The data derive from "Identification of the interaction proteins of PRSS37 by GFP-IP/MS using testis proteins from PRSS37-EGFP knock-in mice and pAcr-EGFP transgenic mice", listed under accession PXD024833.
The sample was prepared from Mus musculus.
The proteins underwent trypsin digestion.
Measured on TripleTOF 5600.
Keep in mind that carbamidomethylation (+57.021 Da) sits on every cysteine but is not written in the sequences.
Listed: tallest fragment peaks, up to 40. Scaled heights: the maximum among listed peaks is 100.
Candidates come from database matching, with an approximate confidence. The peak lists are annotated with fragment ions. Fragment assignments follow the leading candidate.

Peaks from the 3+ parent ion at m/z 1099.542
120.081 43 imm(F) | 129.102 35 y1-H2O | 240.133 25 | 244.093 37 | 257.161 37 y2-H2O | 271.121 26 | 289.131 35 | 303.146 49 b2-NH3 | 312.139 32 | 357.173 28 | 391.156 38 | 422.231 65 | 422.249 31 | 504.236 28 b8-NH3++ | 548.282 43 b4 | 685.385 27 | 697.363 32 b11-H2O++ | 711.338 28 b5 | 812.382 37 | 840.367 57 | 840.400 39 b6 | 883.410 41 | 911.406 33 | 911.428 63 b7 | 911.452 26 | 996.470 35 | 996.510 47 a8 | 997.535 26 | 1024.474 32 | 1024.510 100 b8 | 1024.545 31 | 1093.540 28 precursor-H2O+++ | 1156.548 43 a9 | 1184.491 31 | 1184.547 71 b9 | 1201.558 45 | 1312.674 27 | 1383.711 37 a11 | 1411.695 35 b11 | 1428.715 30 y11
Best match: YRVEYEALCKVEAEQNEFIDQFIFQK (probable, 90%)
Chemical formula: C150H222N36O46S
Calculated monoisotopic mass: 3295.5860 Da
Intensity explained: 51%
Bond coverage: 8 of 25
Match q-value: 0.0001
From protein: Intraflagellar transport protein 20 homolog (Ift20, Q61025)
Location: 107-132
Taxon: Mus musculus
Measured neutral mass: 3295.604 Da
Order taken from the database: Y1-E4, K10-V11, E12-Q15, N16-K26